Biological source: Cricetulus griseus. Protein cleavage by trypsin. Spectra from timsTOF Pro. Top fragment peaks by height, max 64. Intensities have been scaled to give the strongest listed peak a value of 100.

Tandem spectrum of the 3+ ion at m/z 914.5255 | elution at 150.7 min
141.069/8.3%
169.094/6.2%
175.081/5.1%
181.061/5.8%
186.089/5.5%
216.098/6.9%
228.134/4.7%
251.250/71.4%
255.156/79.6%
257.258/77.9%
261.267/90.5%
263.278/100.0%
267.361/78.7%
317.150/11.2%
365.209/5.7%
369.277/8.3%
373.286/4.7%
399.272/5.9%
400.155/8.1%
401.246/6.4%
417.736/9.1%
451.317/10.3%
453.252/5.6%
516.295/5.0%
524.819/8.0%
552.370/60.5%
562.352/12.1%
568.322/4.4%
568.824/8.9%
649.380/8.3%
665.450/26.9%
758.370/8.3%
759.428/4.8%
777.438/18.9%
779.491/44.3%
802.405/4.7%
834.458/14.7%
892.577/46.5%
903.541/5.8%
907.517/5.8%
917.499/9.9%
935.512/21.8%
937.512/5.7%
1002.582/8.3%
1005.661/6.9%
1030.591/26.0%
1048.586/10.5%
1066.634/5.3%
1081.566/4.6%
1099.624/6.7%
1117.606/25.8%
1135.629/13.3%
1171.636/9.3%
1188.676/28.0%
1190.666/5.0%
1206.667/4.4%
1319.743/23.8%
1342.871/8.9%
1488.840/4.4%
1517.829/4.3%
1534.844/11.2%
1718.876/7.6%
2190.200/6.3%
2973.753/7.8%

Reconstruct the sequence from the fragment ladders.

At charge 3+, a precursor m/z of 914.5255 gives a neutral mass of 2740.555 Da.

y series, C-terminal end first, starting from the mass of water plus a proton (19.018):
y1 451.317: +432.299 = K(+304.21)
y2 552.370: +101.053 = T
y3 665.450: +113.080 = L/I
y4 779.491: +114.041 = N
y5 892.577: +113.086 = L/I
y6 1005.661: +113.084 = L/I
From the last y ion to the whole peptide (MH+): 1735.90 = residues not identified by this step

The b ions, taken from the N-terminus, build up from a proton (1.007):
b(n) 562.352: +561.345 = a gap (could be R + T, after taking off the terminal +304.21, in either order)
b(n) 649.380: +87.028 = S
b(n) 777.438: +128.058 = Q
b(n) 834.458: +57.020 = G
b(n) 935.512: +101.054 = T
b(n) 1048.586: +113.074 = L/I
b(n) 1135.629: +87.043 = S
b(n) 1206.667: +71.038 = A
b(n) 1319.743: +113.076 = L/I
b(n) 1534.844: +215.101 = a gap (could be N + T, or Q + S, in either order)
b(n) 2190.200: +655.356 = residues not identified by this step
From the last b ion to the whole peptide (MH+, less water): 533.35 = a gap (could be K(+304.21) + T, in either order)

The complement of y 1005.661 lies 202.06 from b 1534.844: a gap (could be A + M, or D + S, in either order)

Together the steps give [gap 561.345]SQGTLSAL[gap 215.101][gap 202.06]LLNLTK[+304.2071], with each open stretch written as its mass. L stands for leucine or isoleucine, which have the same mass.

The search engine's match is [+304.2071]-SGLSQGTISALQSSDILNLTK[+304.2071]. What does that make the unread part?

561.345 Da is [+304.2071]-SGL, whose residues add up to 561.345.
215.101 Da is QS, whose residues add up to 215.091.
202.06 Da is SD, whose residues add up to 202.059.
The peptide's calculated mass is 2740.547 Da.

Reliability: 99%
Peak identities: 451.317 y1; 552.370 y2; 665.450 y3; 779.491 y4; 892.577 y5; 1005.661 y6; 562.352 b3; 649.380 b4; 777.438 b5; 834.458 b6; 935.512 b7; 1048.586 b8; 1135.629 b9; 1206.667 b10; 1319.743 b11; 1534.844 b13; 2190.200 b19; 759.428 b5-18; 917.499 b7-18; 1030.591 b8-18; 1117.606 b9-18; 1188.676 b10-18; 1517.829 b13-17; 1718.876 b15-18; 907.517 a7